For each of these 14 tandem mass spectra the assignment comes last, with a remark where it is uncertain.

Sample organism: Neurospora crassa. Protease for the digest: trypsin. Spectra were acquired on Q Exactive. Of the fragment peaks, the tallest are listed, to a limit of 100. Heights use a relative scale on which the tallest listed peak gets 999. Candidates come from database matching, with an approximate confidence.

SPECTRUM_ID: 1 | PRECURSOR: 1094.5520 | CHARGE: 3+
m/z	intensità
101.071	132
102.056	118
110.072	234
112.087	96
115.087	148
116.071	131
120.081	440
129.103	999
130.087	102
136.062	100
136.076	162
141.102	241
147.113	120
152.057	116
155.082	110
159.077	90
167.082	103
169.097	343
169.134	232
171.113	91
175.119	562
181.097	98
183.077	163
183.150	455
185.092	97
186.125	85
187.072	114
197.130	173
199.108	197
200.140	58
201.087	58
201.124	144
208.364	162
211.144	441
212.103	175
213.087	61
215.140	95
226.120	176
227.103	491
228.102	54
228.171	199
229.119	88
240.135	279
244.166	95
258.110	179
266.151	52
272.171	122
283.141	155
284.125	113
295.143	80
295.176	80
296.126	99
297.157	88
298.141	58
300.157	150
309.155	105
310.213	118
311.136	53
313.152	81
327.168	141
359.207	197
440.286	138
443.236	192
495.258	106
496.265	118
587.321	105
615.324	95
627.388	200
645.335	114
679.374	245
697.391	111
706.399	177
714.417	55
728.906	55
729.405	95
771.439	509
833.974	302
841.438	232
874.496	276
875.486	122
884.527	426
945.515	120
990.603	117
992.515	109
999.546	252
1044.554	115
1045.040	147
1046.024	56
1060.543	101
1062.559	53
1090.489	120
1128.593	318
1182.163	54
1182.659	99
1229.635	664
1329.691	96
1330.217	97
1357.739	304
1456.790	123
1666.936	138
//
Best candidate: ADLPEPES(ph)PKALATDPIVKTEDIGSPLLER
Assignment confidence: highly likely, 90%
Taxon: Neurospora crassa
Annotation: [(175.119, "y1"), (627.388, "y5"), (714.417, "y6"), (771.439, "y7"), (884.527, "y8"), (999.546, "y9"), (1128.593, "y10"), (1229.635, "y11"), (615.324, "y11++"), (1357.739, "y12"), (679.374, "y12++"), (1456.790, "y13"), (728.906, "y13++"), (1666.936, "y15"), (833.974, "y15++"), (1182.163, "y22++"), (187.072, "b2"), (300.157, "b3"), (697.391, "y6-NH3"), (159.077, "a2"), (310.213, "int PIV"), (102.056, "immonium E"), (112.087, "immonium R-NH3"), (729.405, "y13++ 13C"), (1182.659, "y22++ 13C")]

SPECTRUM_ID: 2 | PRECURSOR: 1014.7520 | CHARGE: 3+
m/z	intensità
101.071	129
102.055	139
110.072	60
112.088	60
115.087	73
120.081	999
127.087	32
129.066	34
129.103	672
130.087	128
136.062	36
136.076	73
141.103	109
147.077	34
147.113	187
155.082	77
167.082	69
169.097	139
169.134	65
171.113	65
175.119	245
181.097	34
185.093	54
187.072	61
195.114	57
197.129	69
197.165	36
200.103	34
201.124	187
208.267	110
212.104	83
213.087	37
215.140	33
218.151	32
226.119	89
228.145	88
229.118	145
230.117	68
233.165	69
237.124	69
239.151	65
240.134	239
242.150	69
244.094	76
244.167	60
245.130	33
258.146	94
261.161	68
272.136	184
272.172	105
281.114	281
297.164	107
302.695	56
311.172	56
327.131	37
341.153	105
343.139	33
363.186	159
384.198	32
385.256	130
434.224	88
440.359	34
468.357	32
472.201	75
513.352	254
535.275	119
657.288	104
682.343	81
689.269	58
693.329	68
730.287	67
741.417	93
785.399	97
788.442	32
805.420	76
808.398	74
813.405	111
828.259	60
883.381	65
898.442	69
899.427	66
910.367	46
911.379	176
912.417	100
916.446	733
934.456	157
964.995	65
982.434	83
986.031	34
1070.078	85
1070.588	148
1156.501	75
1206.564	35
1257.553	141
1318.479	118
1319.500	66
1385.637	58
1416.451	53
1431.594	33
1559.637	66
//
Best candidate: RDS(ph)MEEENETDLQKTEDETFTASEK
Assignment confidence: almost certain, 99%
Taxon: Neurospora crassa
Annotation: [(147.113, "y1"), (363.186, "y3"), (434.224, "y4"), (535.275, "y5"), (682.343, "y6"), (912.417, "y8"), (1156.501, "y10"), (1257.553, "y11"), (1385.637, "y12"), (693.329, "y12++"), (272.136, "b2"), (828.259, "b6"), (1416.451, "b11"), (129.103, "y1-H2O"), (130.087, "y1-NH3"), (258.146, "y2-H2O"), (341.153, "b3-H3PO4"), (472.201, "b4-H3PO4"), (730.287, "b6-H3PO4"), (1318.479, "b11-H3PO4"), (1431.594, "b12-H3PO4"), (1559.637, "b13-H3PO4"), (101.071, "immonium Q"), (102.055, "immonium E"), (112.088, "immonium R-NH3"), (120.081, "immonium F")]

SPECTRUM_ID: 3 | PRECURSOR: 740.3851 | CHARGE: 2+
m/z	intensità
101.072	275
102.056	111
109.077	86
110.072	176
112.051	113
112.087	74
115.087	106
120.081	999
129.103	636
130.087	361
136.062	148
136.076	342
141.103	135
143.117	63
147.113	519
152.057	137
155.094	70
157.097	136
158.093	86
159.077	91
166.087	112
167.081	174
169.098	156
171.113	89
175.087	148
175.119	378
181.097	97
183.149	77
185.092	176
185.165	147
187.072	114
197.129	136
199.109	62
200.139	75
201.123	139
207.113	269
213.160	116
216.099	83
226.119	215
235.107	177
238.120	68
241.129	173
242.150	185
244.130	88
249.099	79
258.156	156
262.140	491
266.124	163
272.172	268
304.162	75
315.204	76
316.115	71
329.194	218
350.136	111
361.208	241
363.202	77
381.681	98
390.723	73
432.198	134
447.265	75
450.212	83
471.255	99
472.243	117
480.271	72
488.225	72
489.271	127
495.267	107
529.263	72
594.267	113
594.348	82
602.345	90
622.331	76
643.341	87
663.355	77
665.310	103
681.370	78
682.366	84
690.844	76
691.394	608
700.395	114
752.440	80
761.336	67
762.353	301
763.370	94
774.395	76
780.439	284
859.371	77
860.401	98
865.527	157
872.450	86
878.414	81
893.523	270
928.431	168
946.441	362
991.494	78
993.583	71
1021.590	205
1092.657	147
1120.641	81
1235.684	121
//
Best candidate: TRAPS(ph)VSVIQVDK
Assignment confidence: highly likely, 95%
Taxon: Neurospora crassa
Annotation: [(147.113, "y1"), (262.140, "y2"), (361.208, "y3"), (489.271, "y4"), (602.345, "y5"), (258.156, "b2"), (329.194, "b3"), (878.414, "b8"), (991.494, "b9"), (129.103, "y1-H2O"), (130.087, "y1-NH3"), (244.130, "y2-H2O"), (471.255, "y4-H2O"), (472.243, "y4-NH3"), (241.129, "b2-NH3"), (495.267, "b5-H3PO4"), (681.370, "b7-H3PO4"), (761.336, "b7-H2O"), (780.439, "b8-H3PO4"), (860.401, "b8-H2O"), (390.723, "b8-H3PO4++"), (893.523, "b9-H3PO4"), (447.265, "b9-H3PO4++"), (1120.641, "b11-H3PO4"), (1235.684, "b12-H3PO4"), (691.394, "prec-H3PO4++"), (101.072, "immonium Q"), (112.087, "immonium R-NH3")]

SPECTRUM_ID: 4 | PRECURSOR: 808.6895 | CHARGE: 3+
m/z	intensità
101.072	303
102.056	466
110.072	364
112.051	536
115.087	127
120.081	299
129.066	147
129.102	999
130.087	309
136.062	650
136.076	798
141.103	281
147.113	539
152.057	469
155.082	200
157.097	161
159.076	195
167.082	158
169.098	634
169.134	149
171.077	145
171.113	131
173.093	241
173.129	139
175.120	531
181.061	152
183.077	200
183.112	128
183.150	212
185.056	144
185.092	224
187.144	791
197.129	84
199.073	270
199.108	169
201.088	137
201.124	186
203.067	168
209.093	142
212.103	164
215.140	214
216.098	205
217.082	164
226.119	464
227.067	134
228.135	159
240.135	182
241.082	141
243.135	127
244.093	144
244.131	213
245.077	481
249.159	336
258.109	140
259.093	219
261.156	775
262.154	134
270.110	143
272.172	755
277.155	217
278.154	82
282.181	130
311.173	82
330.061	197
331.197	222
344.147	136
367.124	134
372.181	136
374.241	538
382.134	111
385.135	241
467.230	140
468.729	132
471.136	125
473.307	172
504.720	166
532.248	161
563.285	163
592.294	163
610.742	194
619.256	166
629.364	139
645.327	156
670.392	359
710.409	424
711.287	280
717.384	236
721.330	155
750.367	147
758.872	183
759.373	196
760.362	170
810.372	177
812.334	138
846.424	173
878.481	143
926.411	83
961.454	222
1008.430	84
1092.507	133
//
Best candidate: RSSSVSQY(ph)ASAQEEIESSSPSK
Assignment confidence: less likely, 15%
Lower-ranked matches: RSSSVS(ph)QYASAQEEIESSSPSK [less likely, 15%]; RSSS(ph)VSQYASAQEEIESSSPSK [less likely, 10%]; RSS(ph)SVSQYASAQEEIESSSPSK [less likely, 10%]
The site of the modification is ambiguous.
Annotation (top candidate): [(147.113, "y1"), (331.197, "y3"), (592.294, "y6"), (721.330, "y7"), (1092.507, "y10"), (129.102, "y1-H2O"), (130.087, "y1-NH3"), (157.097, "y3-H2O++"), (244.131, "y5-H2O++"), (101.072, "immonium Q"), (102.056, "immonium E"), (136.076, "immonium Y")]

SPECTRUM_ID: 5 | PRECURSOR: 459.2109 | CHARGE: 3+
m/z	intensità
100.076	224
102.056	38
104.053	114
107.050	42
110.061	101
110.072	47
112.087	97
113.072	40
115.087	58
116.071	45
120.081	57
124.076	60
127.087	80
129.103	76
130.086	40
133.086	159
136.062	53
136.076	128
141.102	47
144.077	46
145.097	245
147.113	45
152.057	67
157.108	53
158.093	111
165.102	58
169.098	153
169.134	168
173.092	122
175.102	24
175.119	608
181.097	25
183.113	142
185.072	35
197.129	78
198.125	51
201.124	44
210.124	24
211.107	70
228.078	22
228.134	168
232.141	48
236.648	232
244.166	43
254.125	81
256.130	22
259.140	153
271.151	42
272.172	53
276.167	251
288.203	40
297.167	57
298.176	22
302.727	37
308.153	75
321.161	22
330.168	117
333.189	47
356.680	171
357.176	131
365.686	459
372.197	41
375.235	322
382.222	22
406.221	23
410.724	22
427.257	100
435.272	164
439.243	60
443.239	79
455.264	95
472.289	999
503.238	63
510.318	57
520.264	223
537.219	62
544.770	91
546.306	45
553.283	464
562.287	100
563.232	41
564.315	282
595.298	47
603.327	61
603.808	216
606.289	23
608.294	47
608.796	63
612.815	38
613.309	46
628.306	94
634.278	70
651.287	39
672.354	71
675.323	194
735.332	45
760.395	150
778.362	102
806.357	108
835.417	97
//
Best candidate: ATNRYS(ph)MPVTR
Assignment confidence: almost certain, 99%
Taxon: Neurospora crassa
Annotation: [(175.119, "y1"), (276.167, "y2"), (375.235, "y3"), (472.289, "y4"), (236.648, "y4++"), (603.327, "y5"), (173.092, "b2"), (443.239, "b4"), (157.108, "y1-H2O"), (158.093, "y1-NH3"), (455.264, "y4-NH3"), (228.134, "y4-NH3++"), (672.354, "y6-H3PO4"), (835.417, "y7-H3PO4"), (553.283, "y9-H3PO4++"), (603.808, "y10-H3PO4++"), (675.323, "b6-H3PO4"), (806.357, "b7-H3PO4"), (145.097, "a2"), (259.140, "a3"), (169.134, "int PV-CO"), (183.113, "int VT-H2O"), (197.129, "int PV"), (201.124, "int VT"), (271.151, "int NR"), (298.176, "int PVT"), (372.197, "int TNR"), (104.053, "immonium M"), (112.087, "immonium R-NH3"), (136.076, "immonium Y")]

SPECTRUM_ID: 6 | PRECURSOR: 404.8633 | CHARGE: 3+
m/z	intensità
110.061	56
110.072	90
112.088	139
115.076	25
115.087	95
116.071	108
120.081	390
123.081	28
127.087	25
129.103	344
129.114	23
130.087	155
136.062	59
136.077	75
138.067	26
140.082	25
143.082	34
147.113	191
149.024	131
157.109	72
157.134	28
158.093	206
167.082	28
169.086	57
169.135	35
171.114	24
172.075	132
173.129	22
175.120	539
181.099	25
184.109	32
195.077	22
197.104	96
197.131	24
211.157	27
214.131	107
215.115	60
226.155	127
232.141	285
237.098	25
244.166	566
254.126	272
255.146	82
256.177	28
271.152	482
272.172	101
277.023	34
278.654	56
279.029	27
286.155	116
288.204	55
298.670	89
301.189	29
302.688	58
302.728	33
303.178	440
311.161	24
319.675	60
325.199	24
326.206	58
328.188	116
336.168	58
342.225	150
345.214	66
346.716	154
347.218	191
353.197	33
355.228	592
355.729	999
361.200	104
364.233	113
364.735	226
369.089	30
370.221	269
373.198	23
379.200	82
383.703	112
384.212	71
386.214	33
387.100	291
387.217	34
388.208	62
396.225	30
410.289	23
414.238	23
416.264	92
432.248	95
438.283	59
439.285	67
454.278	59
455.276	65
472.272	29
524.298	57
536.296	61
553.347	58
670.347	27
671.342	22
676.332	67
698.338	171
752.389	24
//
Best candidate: NRVPS(ph)FSTPK
Assignment confidence: highly likely, 95%
Lower-ranked matches: NRVPSFS(ph)TPK [less likely, 5%]
The site of the modification is ambiguous.
Taxon: Neurospora crassa
Annotation (top candidate): [(147.113, "y1"), (244.166, "y2"), (345.214, "y3"), (432.248, "y4"), (271.152, "b2"), (370.221, "b3"), (129.103, "y1-H2O"), (130.087, "y1-NH3"), (226.155, "y2-H2O"), (328.188, "y3-NH3"), (414.238, "y4-H2O"), (373.198, "y7-H3PO4++"), (254.126, "b2-NH3"), (353.197, "b3-NH3"), (536.296, "b5-H3PO4"), (342.225, "a3"), (112.088, "immonium R-NH3"), (120.081, "immonium F"), (129.114, "immonium R")]

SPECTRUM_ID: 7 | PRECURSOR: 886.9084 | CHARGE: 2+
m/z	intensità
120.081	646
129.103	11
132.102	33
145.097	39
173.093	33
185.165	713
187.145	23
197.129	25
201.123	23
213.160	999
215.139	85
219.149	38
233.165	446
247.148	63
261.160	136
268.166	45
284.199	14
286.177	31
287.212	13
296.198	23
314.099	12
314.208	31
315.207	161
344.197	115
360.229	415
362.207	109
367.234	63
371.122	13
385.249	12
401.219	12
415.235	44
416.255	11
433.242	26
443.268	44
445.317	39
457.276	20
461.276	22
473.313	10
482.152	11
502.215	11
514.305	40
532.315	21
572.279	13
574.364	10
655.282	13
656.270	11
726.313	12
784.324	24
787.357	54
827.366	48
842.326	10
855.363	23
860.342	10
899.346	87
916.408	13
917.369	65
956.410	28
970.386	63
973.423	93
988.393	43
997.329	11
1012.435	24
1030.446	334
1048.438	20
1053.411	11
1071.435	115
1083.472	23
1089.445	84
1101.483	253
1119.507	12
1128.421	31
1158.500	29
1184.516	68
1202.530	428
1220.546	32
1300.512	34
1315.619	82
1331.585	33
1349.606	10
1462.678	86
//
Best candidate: LVFITAGGEREGS(ph)EDI
Assignment confidence: almost certain, 99%
Taxon: Neurospora crassa
Annotation: [(132.102, "y1"), (1128.421, "y10"), (1300.512, "y12"), (213.160, "b2"), (360.229, "b3"), (473.313, "b4"), (574.364, "b5"), (502.215, "y5-H3PO4"), (787.357, "y7-H3PO4"), (916.408, "y8-H3PO4"), (973.423, "y9-H3PO4"), (1030.446, "y10-H3PO4"), (1101.483, "y11-H3PO4"), (1202.530, "y12-H3PO4"), (1315.619, "y13-H3PO4"), (1462.678, "y14-H3PO4"), (185.165, "a2"), (445.317, "a4"), (145.097, "int TA-CO"), (173.093, "int TA"), (187.145, "int IT-CO"), (197.129, "int IT-H2O"), (215.139, "int IT"), (233.165, "int FI-CO"), (261.160, "int FI"), (268.166, "int ITA-H2O"), (286.177, "int ITA"), (344.197, "int FIT-H2O"), (362.207, "int FIT"), (433.242, "int FITA"), (461.276, "int VFIT"), (120.081, "immonium F")]

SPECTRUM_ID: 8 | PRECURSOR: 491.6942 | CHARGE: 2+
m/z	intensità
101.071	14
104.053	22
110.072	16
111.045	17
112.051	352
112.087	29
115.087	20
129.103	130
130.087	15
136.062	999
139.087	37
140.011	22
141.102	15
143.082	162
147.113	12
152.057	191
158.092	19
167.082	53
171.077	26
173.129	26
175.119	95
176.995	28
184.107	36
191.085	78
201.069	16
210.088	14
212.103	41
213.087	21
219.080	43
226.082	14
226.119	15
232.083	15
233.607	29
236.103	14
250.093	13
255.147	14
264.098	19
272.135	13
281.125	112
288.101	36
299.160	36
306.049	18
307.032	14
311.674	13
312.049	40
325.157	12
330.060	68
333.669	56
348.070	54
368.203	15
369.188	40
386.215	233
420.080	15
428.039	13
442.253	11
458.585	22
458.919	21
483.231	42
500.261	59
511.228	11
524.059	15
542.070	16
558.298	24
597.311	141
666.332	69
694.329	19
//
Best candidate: SMS(ph)PNPNR
Assignment confidence: almost certain, 99%
Taxon: Neurospora crassa
Annotation: [(175.119, "y1"), (386.215, "y3"), (500.261, "y4"), (597.311, "y5"), (299.160, "y5++"), (219.080, "b2"), (158.092, "y1-NH3"), (272.135, "y2-NH3"), (368.203, "y3-H2O"), (369.188, "y3-NH3"), (483.231, "y4-NH3"), (666.332, "y6-H3PO4"), (333.669, "y6-H3PO4++"), (201.069, "b2-H2O"), (288.101, "b3-H3PO4"), (191.085, "a2"), (104.053, "immonium M"), (112.087, "immonium R-NH3")]

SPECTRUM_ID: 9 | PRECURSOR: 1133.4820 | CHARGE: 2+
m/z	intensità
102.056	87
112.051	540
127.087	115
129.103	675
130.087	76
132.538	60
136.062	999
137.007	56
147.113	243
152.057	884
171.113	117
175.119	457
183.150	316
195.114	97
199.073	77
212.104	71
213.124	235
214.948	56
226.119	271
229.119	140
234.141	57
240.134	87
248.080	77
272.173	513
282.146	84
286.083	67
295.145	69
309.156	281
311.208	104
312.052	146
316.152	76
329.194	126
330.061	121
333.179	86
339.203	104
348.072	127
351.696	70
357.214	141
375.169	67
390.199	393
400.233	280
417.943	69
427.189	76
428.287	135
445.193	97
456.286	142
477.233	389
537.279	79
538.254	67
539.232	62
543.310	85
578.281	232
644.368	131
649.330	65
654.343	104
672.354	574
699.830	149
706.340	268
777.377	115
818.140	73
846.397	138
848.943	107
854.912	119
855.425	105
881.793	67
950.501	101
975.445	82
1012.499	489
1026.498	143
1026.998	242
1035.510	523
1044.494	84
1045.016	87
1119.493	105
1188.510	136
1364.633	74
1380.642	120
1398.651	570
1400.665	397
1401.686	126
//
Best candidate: KVEVSEPLS(ph)GSES(ph)AGATSGGEK
Assignment confidence: highly likely, 90%
Lower-ranked matches: KVEVSEPLSGS(ph)ES(ph)AGATSGGEK [less likely, 10%]
The site of the modification is ambiguous.
Taxon: Neurospora crassa
Annotation (top candidate): [(147.113, "y1"), (333.179, "y3"), (390.199, "y4"), (477.233, "y5"), (578.281, "y6"), (706.340, "y8"), (777.377, "y9"), (357.214, "b3"), (456.286, "b4"), (543.310, "b5"), (672.354, "b6"), (129.103, "y1-H2O"), (130.087, "y1-NH3"), (316.152, "y3-NH3"), (846.397, "y10-H3PO4"), (975.445, "y11-H3PO4"), (1119.493, "y13-H3PO4"), (339.203, "b3-H2O"), (654.343, "b6-H2O"), (428.287, "a4"), (644.368, "a6"), (445.193, "int EVSE"), (102.056, "immonium E")]

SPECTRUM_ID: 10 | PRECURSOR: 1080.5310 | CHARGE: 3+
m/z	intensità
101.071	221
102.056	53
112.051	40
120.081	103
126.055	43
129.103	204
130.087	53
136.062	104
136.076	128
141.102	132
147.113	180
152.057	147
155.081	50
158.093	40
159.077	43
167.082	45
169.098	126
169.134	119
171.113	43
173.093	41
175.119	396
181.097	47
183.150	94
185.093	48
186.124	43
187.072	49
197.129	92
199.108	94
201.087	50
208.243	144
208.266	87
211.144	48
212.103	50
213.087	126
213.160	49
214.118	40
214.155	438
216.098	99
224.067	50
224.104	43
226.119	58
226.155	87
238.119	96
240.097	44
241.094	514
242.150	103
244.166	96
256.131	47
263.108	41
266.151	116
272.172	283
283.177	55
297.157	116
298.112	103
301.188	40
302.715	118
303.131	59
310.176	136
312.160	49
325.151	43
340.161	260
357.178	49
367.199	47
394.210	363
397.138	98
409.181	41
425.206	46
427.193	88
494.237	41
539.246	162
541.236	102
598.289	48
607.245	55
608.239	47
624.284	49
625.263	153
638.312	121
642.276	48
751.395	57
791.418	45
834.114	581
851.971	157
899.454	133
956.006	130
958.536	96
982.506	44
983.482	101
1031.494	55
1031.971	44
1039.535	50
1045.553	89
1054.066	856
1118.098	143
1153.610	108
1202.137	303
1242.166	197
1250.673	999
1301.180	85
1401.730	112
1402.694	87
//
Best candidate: NGS(ph)VSNTPPAQPVLESGPQNARPASSLAVSAR
Assignment confidence: more likely than not, 80%
Annotation: [(175.119, "y1"), (958.536, "y10"), (791.418, "y16++"), (899.454, "y18++"), (956.006, "y19++"), (1054.066, "y21++"), (1118.098, "y22++"), (1153.610, "y23++"), (1202.137, "y24++"), (1250.673, "y25++"), (1301.180, "y26++"), (1401.730, "y28++"), (158.093, "y1-NH3"), (1045.553, "y21-NH3++"), (1242.166, "y25-NH3++"), (241.094, "b3-H3PO4"), (340.161, "b4-H3PO4"), (427.193, "b5-H3PO4"), (541.236, "b6-H3PO4"), (642.276, "b7-H3PO4"), (238.119, "int PAS-H2O"), (256.131, "int PAS"), (266.151, "int PPA"), (297.157, "int PAQ"), (303.131, "int SNT"), (367.199, "int TPPA"), (394.210, "int PPAQ"), (101.071, "immonium Q"), (102.056, "immonium E")]

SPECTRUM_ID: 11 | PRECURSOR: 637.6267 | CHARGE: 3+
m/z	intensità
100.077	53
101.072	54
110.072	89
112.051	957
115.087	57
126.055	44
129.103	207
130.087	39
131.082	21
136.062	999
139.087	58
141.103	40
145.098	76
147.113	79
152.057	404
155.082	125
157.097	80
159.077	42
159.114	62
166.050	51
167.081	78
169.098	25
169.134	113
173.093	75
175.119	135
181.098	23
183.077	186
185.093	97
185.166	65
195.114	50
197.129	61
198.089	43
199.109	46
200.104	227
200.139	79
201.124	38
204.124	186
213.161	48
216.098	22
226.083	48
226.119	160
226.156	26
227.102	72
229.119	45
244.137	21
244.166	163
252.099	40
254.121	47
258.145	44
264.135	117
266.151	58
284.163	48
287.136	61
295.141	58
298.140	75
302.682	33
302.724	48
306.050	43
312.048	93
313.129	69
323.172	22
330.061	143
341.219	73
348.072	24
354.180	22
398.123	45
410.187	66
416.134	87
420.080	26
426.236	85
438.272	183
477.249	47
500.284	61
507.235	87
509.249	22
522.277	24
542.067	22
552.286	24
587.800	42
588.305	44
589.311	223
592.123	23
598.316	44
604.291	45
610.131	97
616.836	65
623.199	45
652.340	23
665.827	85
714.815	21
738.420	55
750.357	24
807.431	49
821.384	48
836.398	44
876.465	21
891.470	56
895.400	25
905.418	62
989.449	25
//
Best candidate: AQSPVPEAKS(ph)PTVQS(ph)PK
Assignment confidence: highly likely, 90%
Taxon: Neurospora crassa
Annotation: [(147.113, "y1"), (244.166, "y2"), (836.398, "y7"), (714.815, "y12++"), (200.104, "b2"), (287.136, "b3"), (129.103, "y1-H2O"), (130.087, "y1-NH3"), (226.156, "y2-H2O"), (157.097, "y3-H3PO4++"), (738.420, "y7-H3PO4"), (410.187, "y7-NH3++"), (905.418, "y8-H3PO4"), (665.827, "y12-H3PO4++"), (183.077, "b2-NH3"), (891.470, "b9-NH3"), (588.305, "b12-H3PO4++"), (101.072, "immonium Q")]

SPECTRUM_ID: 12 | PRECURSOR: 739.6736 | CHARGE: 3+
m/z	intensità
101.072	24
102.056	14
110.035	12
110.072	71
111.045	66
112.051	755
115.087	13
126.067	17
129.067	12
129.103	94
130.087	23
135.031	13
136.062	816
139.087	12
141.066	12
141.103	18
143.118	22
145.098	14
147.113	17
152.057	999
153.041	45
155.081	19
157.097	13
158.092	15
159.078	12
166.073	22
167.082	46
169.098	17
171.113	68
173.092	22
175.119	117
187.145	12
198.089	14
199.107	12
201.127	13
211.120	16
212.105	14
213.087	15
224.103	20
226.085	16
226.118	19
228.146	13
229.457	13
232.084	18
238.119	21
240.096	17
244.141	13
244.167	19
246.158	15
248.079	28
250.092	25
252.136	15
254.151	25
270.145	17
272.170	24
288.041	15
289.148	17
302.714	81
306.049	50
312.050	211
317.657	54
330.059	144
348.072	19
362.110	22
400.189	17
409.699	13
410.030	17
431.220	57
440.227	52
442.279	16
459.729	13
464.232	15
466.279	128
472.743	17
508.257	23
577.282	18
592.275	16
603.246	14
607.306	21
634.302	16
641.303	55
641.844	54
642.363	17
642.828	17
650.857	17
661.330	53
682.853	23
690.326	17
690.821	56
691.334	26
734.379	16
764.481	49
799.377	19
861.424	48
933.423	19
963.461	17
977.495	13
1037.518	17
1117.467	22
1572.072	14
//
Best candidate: ARPDHGLNT(ph)PATASSPTSNSR
Assignment confidence: more likely than not, 80%
Lower-ranked matches: ARPDHGLNTPAT(ph)ASSPTSNSR [less likely, 5%]
The site of the modification is ambiguous.
Taxon: Neurospora crassa
Annotation (top candidate): [(175.119, "y1"), (661.330, "y6"), (228.146, "b2"), (440.227, "b4"), (577.282, "b5"), (289.148, "b5++"), (634.302, "b6"), (317.657, "b6++"), (861.424, "b8"), (431.220, "b8++"), (158.092, "y1-NH3"), (244.141, "y2-H2O"), (211.120, "b2-NH3"), (212.105, "b4-NH3++"), (472.743, "b9-H3PO4++"), (607.306, "b12-H3PO4++"), (642.828, "b13-H3PO4++"), (110.072, "immonium H")]

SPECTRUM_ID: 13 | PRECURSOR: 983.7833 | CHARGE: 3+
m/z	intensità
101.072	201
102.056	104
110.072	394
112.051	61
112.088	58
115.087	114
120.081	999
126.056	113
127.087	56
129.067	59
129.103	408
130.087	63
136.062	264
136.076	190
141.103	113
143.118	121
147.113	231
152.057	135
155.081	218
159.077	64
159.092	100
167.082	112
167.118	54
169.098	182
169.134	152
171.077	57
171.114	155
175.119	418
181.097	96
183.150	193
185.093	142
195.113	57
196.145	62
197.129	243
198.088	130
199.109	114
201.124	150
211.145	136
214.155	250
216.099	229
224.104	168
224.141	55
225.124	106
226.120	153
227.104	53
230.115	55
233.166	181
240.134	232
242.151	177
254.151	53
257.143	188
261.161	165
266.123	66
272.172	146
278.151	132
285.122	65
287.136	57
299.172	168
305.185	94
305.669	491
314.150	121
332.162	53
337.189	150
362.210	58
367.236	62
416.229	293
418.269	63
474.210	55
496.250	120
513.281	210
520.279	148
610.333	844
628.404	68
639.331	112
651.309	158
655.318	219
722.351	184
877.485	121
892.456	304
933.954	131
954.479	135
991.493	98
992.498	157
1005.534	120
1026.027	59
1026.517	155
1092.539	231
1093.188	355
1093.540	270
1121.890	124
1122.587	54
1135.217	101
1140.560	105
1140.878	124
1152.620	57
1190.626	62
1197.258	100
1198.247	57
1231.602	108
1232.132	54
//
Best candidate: LFTSGSFSSSQSQSQS(ph)AFIGLAMSQASK
Assignment confidence: less likely, 20%
Lower-ranked matches: LFTS(ph)GSFSSSQSQSQSAFIGLAMSQASK [less likely, 20%]; LFTSGS(ph)FSSSQSQSQSAFIGLAMSQASK [less likely, 20%]; LFTSGSFS(ph)SSQSQSQSAFIGLAMSQASK [less likely, 10%]
The site of the modification is ambiguous.
Annotation (top candidate): [(147.113, "y1"), (305.185, "y3"), (520.279, "y5"), (651.309, "y6"), (722.351, "y7"), (892.456, "y9"), (1005.534, "y10"), (1152.620, "y11"), (261.161, "b2"), (362.210, "b3"), (129.103, "y1-H2O"), (130.087, "y1-NH3"), (233.166, "a2"), (101.072, "immonium Q"), (120.081, "immonium F")]

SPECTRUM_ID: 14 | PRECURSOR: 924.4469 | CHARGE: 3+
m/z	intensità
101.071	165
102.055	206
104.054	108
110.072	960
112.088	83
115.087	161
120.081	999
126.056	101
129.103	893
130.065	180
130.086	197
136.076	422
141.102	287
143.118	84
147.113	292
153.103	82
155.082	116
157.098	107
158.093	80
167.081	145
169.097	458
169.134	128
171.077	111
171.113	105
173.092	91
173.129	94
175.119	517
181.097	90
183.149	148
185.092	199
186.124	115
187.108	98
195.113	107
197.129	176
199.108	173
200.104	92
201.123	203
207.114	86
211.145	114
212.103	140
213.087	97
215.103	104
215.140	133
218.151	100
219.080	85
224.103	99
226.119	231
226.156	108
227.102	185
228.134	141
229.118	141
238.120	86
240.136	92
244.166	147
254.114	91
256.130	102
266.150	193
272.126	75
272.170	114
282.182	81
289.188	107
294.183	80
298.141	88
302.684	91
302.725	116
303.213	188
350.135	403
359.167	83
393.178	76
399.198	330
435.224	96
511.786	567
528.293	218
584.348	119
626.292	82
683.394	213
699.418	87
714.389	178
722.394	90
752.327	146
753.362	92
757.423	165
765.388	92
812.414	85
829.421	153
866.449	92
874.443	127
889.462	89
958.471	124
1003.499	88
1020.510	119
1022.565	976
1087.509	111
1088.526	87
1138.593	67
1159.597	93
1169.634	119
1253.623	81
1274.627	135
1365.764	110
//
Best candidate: SGKGS(ph)PPSSVSPVSMHFPPAPTTPVSR
Assignment confidence: about even, 55%
Lower-ranked matches: S(ph)GKGSPPSSVSPVSMHFPPAPTTPVSR [less likely, 15%]; SGKGSPPSSVS(ph)PVSMHFPPAPTTPVSR [less likely, 10%]
The site of the modification is ambiguous.
Annotation (top candidate): [(175.119, "y1"), (757.423, "y7"), (1022.565, "y10"), (511.786, "y10++"), (1169.634, "y11"), (812.414, "y15++"), (158.093, "y1-NH3"), (256.130, "b3-NH3"), (399.198, "b5-H3PO4"), (200.104, "b5-H3PO4++"), (254.114, "int PSS-H2O"), (266.150, "int PPA"), (272.126, "int PSS"), (104.054, "immonium M"), (110.072, "immonium H"), (112.088, "immonium R-NH3"), (120.081, "immonium F")]